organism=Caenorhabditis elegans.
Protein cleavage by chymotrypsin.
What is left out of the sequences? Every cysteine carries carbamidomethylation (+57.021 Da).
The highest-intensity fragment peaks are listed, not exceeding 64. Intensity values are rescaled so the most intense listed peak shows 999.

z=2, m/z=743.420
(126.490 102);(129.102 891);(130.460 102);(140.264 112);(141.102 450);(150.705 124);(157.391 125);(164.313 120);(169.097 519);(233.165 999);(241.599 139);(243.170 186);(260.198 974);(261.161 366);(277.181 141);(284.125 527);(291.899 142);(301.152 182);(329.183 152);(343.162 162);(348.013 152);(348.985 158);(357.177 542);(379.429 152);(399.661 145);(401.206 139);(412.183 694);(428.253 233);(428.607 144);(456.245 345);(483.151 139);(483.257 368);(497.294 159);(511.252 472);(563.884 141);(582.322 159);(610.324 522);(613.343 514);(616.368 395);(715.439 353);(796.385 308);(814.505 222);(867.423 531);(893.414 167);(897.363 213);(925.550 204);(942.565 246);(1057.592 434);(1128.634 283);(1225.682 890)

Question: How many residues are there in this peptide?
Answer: 14 amino acid residues.

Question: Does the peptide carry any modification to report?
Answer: None.

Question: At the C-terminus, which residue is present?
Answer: That is leucine or isoleucine (L/I).

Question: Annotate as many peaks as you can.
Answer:
y2 +KL	260.198
y6	616.368
y7 +V	715.439
y8 +V	814.505
y9 +Q	942.565
y10 +D	1057.592
y11 +A	1128.634
y12 +P	1225.682
y12^2	613.343
b2 +IF	261.161
y2-17	243.170
a2	233.165
internal PAD	284.125
internal DQV	343.162
internal VGEA	357.177
internal PADQ	412.183
internal EAVK	428.253
internal PADQV	511.252
internal PADQVV	610.324

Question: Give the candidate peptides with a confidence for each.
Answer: IFPADQVVGEAVKL
Confidence: almost certain, 99%

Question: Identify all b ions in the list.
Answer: b2.

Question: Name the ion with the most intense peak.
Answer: The peak at m/z 233.165 comes from a2, that is, the first 2 residues (IF), charge 1+, minus CO.

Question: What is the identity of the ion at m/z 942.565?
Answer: The signal at m/z 942.565 is annotated y9: the last 9 residues (QVVGEAVKL), charge 1+.

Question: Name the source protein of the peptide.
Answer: Probable enoyl-CoA hydratase, mitochondrial (ech-6, P34559), residues 210 to 223.